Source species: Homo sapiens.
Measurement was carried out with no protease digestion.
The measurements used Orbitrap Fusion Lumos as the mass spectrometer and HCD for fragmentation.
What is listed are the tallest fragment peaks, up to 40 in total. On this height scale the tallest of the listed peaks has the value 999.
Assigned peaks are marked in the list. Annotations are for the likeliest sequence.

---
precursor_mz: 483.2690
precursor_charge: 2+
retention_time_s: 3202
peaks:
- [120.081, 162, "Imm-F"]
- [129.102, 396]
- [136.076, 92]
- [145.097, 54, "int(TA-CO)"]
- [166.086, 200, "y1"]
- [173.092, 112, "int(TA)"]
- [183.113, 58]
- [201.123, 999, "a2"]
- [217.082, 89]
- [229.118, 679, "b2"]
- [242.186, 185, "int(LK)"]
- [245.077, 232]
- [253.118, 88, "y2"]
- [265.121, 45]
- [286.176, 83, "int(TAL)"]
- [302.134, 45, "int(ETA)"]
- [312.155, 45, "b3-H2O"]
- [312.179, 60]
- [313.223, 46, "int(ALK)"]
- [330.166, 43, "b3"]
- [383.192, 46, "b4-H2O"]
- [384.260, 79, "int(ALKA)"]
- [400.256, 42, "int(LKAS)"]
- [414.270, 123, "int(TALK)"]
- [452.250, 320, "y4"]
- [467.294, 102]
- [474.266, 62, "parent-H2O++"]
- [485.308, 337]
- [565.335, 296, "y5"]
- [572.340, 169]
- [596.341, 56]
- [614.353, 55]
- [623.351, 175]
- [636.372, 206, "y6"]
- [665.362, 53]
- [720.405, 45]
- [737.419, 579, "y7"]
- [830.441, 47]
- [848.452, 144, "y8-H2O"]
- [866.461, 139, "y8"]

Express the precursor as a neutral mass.
964.523 Da [(m/z − 1.00728) × 2].

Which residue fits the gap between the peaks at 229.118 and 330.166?
For a gap of 101.048, the match is threonine (T), with residue mass 101.048.

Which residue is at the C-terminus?
Phenylalanine, F.

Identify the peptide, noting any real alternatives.
VETALKASF (high)

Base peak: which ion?
m/z 201.123, ion a2, the first 2 residues (VE), charge 1+, minus CO.